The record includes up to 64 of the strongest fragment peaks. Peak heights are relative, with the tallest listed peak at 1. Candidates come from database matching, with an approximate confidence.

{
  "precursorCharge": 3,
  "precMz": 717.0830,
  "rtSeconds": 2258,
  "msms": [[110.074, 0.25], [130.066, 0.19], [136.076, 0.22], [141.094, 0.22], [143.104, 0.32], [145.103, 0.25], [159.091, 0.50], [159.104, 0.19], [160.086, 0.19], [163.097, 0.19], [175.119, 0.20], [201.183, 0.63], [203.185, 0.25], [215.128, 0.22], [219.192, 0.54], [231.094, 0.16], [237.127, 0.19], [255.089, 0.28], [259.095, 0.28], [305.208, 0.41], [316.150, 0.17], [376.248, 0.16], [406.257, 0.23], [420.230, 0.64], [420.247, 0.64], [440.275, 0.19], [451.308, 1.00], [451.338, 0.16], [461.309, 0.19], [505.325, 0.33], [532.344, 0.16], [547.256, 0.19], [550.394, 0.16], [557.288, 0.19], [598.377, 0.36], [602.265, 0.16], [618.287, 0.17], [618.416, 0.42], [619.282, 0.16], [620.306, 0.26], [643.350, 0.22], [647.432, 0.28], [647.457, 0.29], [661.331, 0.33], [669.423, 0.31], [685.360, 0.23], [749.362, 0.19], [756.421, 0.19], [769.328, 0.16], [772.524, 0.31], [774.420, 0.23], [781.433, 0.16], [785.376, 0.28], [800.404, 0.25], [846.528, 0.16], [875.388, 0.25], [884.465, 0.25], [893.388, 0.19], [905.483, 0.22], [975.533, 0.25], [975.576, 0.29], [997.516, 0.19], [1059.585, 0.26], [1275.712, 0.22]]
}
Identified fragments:
ion	m/z
y2+ +VK(+304.21)	550.394
y3+ +P	647.432
b1+ +(+304.21)-T	406.257
b2+ +V	505.325
b3+ +L	618.416
b5+ +VE	846.528
b6+ +E	975.576
b8+ +WN	1275.712
imm(W)	159.091
Top hit: (+304.21)-TVLVEEWNVQPVK(+304.21)
Estimated confidence: secure, 99%
Modified residues: an iTRAQ 8-plex tag on the N-terminus and an iTRAQ 8-plex tag on K13; Precursor error: -6.2 ppm; Precursor neutral mass: 2148.227 Da; Order not shown by the fragments: V4-E5, W7-N8, V9-Q10, V12-K13

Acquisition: The sample material stems from Arachis hypogaea. Sample details: run type: fraction series; material: shell; extract: high-pH reversed-phase peptide fraction; itraq channels: mixed treatment conditions. Proteolytic enzyme: trypsin. Instrument for these spectra: TripleTOF 5600.